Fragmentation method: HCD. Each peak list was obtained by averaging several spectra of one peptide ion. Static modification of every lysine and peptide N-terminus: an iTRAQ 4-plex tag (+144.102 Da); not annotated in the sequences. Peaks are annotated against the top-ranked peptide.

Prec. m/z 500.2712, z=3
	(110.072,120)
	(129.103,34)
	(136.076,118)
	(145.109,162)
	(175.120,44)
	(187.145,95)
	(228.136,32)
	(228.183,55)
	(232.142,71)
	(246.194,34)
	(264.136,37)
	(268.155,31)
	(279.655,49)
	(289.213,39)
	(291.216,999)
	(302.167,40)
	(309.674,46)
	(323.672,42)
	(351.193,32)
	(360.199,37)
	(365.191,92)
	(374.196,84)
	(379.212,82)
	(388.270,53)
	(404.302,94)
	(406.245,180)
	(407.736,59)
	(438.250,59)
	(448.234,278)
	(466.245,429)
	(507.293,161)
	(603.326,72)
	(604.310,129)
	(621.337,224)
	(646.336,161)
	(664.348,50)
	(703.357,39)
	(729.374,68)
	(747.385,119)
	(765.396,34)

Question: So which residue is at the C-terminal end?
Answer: The residue is lysine (K).

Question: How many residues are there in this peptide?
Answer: 11 residues.

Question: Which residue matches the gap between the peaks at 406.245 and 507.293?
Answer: The distance between the peaks is 101.048, which fits the residue mass of threonine (T), 101.048.

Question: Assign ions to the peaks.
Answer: y1 +K at 291.216 | y2 +D at 406.245 | y3 +T at 507.293 | y4 +N at 621.337 | b1 +S at 232.142 | b2 +F at 379.212 | b3 +S at 466.245 | b5 +PT at 664.348 | b6 +T at 765.396 | y4-H2O at 603.326 | y4-NH3 at 604.310 | y4-H2O^2+ at 302.167 | b3-H2O at 448.234 | b5-H2O at 646.336 | b6-H2O at 747.385 | a3 at 438.250 | IN internal at 228.136 | cleaved tag at 145.109

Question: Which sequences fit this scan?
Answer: SFSPTTINTDK (confidence 0.99)

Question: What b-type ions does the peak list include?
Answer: b1, b2, b3, b5 and b6.

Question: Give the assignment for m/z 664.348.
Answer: It is b5 at m/z 664.348: the first 5 residues (SFSPT), charge 1+.